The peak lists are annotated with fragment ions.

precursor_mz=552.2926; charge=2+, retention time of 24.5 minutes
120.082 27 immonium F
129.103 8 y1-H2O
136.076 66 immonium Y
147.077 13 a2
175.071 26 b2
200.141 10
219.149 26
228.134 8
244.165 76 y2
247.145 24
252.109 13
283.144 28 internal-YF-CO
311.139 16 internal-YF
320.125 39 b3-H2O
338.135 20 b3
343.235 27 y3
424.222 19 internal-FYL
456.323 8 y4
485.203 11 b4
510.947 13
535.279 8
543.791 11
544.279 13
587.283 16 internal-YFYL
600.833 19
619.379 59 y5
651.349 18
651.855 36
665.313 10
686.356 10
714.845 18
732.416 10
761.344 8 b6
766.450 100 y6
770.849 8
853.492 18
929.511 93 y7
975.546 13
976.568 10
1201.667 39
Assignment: SSYFYLVPK, probability 99%
Molecular formula: C55H78N10O14
Error: +0.7 ppm
Explained intensity: 66%

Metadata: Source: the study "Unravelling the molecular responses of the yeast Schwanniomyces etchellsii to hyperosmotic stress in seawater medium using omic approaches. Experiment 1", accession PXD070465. Conditions of this sample: organism: Schwanniomyces etchellsii; strain: CECT 11406; material: yeast cells. Enzymatic digestion was performed using trypsin. Recorded on TripleTOF 6600+.